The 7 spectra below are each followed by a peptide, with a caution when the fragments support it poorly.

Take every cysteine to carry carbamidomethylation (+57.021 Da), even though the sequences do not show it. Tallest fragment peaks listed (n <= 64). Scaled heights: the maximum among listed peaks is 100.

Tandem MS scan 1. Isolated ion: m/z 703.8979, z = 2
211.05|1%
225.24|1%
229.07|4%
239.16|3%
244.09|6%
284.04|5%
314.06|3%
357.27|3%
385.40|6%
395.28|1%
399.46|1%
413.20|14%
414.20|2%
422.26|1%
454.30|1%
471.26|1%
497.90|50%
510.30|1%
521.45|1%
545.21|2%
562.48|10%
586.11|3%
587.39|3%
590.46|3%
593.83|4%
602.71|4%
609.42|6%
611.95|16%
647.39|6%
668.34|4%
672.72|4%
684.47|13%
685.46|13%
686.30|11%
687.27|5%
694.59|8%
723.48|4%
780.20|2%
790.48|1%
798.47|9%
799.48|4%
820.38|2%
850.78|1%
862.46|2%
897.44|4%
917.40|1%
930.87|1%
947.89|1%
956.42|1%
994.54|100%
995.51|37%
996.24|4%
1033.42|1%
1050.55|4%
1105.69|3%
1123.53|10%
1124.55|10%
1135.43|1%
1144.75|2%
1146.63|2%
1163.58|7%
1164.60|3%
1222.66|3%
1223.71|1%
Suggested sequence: IAVEPVNPSE[+14.0157]LPK 90%
Explained peaks: 244.09 -> y2, 284.04 -> b3, 357.27 -> y3, 413.20 -> b4, 414.20 -> b4 isotope, 497.90 -> y9 2+, 510.30 -> b5, 562.48 -> y10 2+, 587.39 -> y5, 609.42 -> b6, 611.95 -> y11 2+, 647.39 -> y12 2+, 684.47 -> y6, 694.59 -> precursor-H2O 2+, 723.48 -> b7, 798.47 -> y7, 799.48 -> y7 isotope, 820.38 -> b8, 897.44 -> y8, 994.54 -> y9, 995.51 -> y9 isotope, 1050.55 -> b10, 1105.69 -> y10-H2O, 1123.53 -> y10, 1146.63 -> b11-NH3, 1163.58 -> b11, 1164.60 -> b11 isotope, 1222.66 -> y11, 1223.71 -> y11 isotope

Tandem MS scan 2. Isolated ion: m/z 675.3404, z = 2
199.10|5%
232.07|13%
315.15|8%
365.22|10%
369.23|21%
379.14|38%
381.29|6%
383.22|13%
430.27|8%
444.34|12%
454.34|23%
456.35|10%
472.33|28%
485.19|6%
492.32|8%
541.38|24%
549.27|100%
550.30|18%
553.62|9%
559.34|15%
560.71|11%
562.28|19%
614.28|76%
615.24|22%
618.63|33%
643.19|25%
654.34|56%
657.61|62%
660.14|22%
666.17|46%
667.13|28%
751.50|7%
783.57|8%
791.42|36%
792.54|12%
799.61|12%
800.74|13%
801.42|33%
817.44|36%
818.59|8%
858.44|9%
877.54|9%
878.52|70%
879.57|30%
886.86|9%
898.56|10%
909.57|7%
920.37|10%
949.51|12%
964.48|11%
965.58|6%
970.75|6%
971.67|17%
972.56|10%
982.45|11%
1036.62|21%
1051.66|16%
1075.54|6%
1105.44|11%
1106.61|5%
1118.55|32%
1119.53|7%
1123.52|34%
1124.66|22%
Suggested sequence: [+42.0106]-AISSASIEGLM[+15.9949]GR 85%
Explained peaks: 199.10 -> a2, 232.07 -> y2, 379.14 -> y3, 383.22 -> b4-H2O, 444.34 -> a5, 472.33 -> b5, 492.32 -> y4, 549.27 -> y5, 550.30 -> y5 isotope, 559.34 -> b6, 562.28 -> y11 2+, 618.63 -> y12 2+, 654.34 -> b7-H2O, 666.17 -> precursor-H2O 2+, 791.42 -> y7, 792.54 -> y7 isotope, 801.42 -> b8, 858.44 -> b9, 878.52 -> y8, 879.57 -> y8 isotope, 949.51 -> y9, 971.67 -> b10, 972.56 -> b10 isotope, 1036.62 -> y10, 1118.55 -> b11, 1119.53 -> b11 isotope, 1123.52 -> y11, 1124.66 -> y11 isotope

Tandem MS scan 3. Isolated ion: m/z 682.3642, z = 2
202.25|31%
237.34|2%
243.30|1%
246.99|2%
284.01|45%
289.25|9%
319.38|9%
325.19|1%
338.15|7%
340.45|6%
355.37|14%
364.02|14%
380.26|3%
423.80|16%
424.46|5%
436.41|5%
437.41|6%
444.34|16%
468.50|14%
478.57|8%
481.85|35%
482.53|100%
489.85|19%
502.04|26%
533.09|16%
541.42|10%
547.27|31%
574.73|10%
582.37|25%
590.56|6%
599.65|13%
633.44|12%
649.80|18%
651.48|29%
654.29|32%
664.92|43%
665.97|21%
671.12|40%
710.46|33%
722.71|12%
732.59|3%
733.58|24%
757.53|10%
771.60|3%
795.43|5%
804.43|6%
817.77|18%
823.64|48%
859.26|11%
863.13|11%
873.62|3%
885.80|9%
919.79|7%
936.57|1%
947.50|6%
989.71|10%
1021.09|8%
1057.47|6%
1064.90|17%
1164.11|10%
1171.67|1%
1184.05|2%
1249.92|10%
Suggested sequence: unidentified

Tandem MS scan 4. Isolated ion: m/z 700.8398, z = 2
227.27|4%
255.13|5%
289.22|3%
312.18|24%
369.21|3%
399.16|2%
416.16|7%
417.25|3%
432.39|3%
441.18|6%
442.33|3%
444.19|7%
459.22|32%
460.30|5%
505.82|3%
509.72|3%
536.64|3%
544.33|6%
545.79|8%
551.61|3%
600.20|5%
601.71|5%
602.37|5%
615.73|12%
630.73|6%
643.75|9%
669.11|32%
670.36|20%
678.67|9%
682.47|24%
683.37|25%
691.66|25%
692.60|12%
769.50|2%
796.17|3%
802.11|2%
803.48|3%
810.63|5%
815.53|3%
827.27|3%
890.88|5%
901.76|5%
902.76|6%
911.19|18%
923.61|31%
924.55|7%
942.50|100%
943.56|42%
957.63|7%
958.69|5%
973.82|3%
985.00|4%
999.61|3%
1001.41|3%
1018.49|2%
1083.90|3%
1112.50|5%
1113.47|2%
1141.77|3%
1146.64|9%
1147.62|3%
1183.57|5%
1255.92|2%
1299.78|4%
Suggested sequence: [+26.0157]-DLGM[+15.9949]PDGEAALAAK 85%
Explained peaks: 227.27 -> a2, 255.13 -> b2, 289.22 -> y3, 312.18 -> b3, 441.18 -> b4-H2O, 459.22 -> b4, 460.30 -> b4 isotope, 544.33 -> y6, 691.66 -> precursor-H2O 2+, 942.50 -> y10, 943.56 -> y10 isotope, 1112.50 -> b11, 1113.47 -> b11 isotope, 1146.64 -> y12, 1147.62 -> y12 isotope, 1183.57 -> b12

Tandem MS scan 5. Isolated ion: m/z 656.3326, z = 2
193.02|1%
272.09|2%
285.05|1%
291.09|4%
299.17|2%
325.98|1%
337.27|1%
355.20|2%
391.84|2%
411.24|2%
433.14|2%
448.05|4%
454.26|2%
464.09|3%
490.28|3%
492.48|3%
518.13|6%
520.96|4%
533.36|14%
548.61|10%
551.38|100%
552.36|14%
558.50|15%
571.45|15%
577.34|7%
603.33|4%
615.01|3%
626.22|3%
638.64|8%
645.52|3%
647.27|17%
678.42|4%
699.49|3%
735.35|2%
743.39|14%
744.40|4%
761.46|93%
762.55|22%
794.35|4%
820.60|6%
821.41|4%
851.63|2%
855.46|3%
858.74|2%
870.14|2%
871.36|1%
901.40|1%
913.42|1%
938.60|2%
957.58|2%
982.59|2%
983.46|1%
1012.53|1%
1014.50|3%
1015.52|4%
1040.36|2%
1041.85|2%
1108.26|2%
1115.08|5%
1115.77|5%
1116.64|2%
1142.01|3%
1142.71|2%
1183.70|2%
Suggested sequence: no peptide assigned

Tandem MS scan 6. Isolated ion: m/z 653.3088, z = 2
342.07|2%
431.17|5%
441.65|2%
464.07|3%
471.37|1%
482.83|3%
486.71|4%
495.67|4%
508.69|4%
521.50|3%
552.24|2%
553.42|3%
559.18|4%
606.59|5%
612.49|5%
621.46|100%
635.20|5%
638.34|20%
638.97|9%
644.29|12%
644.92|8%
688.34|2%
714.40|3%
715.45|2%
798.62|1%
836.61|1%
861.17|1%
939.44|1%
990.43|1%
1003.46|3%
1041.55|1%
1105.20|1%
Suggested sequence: [+42.0106]-ALDEM[+15.9949]EKQQR 40%
Explained peaks: 342.07 -> b3, 431.17 -> y3, 482.83 -> y7 2+, 559.18 -> y4, 644.29 -> precursor-H2O 2+, 1003.46 -> b8

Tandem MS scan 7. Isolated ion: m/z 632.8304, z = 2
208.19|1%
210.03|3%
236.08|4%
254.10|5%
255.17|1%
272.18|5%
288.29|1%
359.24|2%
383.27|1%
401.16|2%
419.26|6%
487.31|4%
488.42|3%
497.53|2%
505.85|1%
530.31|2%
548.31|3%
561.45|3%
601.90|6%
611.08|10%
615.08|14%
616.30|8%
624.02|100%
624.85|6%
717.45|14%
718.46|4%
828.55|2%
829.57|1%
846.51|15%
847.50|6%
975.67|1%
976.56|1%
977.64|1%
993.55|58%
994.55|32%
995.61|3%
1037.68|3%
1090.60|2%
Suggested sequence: [+42.0106]-TKFETEQALR 85%; alternatively TK[+42.0106]FETEQALR 5%
The peaks do not settle the modification site.
Explained peaks (top candidate): 254.10 -> b2-H2O, 272.18 -> b2, 288.29 -> y2, 359.24 -> y3, 419.26 -> b3, 487.31 -> y4, 497.53 -> y8 2+, 530.31 -> b4-H2O, 548.31 -> b4, 561.45 -> y9 2+, 624.02 -> precursor-H2O 2+, 717.45 -> y6, 718.46 -> y6 isotope, 846.51 -> y7, 847.50 -> y7 isotope, 993.55 -> y8, 994.55 -> y8 isotope, 1090.60 -> b9

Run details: Material from Homo sapiens was analysed. The study asks how the paralogous pseudokinases NRBP1 and NRBP2 regulate LINE1 retrotransposition. Endogenous NRBP1/2 was immunoprecipitated from MCF-7 cells with an antibody recognising both proteins and compared with a normal rabbit IgG control, in three replicates, to define the interactome. CHAPS lysis, anti-NRBP1/2 or IgG immunoprecipitation on Protein G Dynabeads, 4–12% Bis-Tris gel, in-gel trypsin digestion; nanoLC C18 on LTQ Orbitrap XL (TOP5) or Orbitrap Elite (TOP25), data-dependent acquisition. The protein sample was treated with trypsin for digestion. Fragment tolerance: 0.5 m/z.